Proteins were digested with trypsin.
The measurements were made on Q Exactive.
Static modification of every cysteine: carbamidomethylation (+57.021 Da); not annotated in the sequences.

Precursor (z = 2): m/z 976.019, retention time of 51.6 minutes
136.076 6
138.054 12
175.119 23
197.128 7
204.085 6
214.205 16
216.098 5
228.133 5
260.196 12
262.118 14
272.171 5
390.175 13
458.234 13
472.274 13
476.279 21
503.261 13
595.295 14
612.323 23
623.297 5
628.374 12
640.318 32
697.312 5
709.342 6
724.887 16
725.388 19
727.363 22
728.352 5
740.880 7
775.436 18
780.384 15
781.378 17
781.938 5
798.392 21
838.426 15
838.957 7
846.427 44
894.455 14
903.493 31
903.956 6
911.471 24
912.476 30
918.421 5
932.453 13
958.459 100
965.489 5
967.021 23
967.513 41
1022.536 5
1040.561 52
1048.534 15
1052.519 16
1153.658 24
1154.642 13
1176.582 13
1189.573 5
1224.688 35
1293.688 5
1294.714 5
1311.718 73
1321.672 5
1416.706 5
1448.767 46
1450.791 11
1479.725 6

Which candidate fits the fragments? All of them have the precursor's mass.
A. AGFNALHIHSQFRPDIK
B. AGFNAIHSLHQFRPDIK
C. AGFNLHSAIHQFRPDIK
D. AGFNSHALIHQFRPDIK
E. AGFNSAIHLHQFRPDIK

Choice C (AGFNLHSAIHQFRPDIK). b and y ions matched: 9 for A, 13 for B, 20 for C, 13 for D and 13 for E.

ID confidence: 99%
Peaks accounted for:
ion	m/z
internal-NL	228.13
y2	260.20
internal-FN	262.12
b4	390.18
y4	472.27
b5	503.26
a6	612.32
b6-NH3	623.30
y5	628.37
b6	640.32
b7-H2O	709.34
y12 2+	724.89
y12 2+ iso1	725.39
b7	727.36
y6	775.44
b8-H2O	780.38
b8-NH3	781.38
b8	798.39
b15 2+	846.43
b9-NH3	894.46
y7	903.49
b9	911.47
prec-H2O 2+	967.02
prec-NH3 2+	967.51
y8-H2O	1022.54
y8	1040.56
b10	1048.53
y9	1153.66
b11	1176.58
y10	1224.69
y11-H2O	1293.69
y11-NH3	1294.71
y11	1311.72
y12	1448.77